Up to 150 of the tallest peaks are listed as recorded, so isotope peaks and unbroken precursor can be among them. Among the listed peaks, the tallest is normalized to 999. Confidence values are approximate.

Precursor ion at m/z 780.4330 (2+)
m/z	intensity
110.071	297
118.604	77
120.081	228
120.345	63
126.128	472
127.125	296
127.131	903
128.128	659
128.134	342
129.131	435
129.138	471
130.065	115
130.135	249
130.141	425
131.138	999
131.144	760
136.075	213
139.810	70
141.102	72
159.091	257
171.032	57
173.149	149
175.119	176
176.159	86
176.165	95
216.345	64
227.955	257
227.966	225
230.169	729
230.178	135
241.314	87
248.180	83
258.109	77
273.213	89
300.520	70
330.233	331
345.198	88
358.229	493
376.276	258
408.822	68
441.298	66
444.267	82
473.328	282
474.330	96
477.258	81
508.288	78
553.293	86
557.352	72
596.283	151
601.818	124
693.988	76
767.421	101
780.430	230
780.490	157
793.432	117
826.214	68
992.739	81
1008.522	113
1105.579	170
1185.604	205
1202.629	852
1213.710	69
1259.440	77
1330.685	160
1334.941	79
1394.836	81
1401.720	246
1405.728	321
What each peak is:
ion	m/z
y1	175.119
y4	508.288
y6	793.432
y8	1008.522
y9	1105.579
y9++	553.293
y10	1202.629
y10++	601.818
b1	358.229
b5	767.421
y10-NH3	1185.604
a1	330.233
prec++	780.430
int PPTNW	596.283
imm(F)	120.081
imm(W)	159.091
cleaved tag	230.169
tag reporter	126.128
tag reporter	127.125
tag reporter	127.131
tag reporter	128.128
tag reporter	128.134
tag reporter	129.131
tag reporter	129.138
tag reporter	130.135
tag reporter	130.141
tag reporter	131.138
tag reporter	131.144
Putative peptide: [TMT6plex]-QPPTNWVSVFR
Posterior probability: 98%
Runners-up: none in contention
Elemental formula: C70[13C]4H111N18[15N]O18 | Mass error: +3.6 ppm | Bond coverage: 6 of 10 | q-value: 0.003 | Protein match: Maltase A3 (Mal-A3, P07192) | Protein positions: 156-166 | Taxon: Drosophila melanogaster | Measured neutral mass: 1558.851 Da

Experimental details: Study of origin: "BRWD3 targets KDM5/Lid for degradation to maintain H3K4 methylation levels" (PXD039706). Species sampled: Drosophila melanogaster. Recorded for this sample: material: embryos; time: 18-24 h after egg laying; extract: anti-HA immunoprecipitation; mixed conditions: BRWD3-HA IP and Oregon-R control IP, 3 replicates each. The digestion used trypsin. Spectra were recorded on Orbitrap Fusion using HCD fragmentation.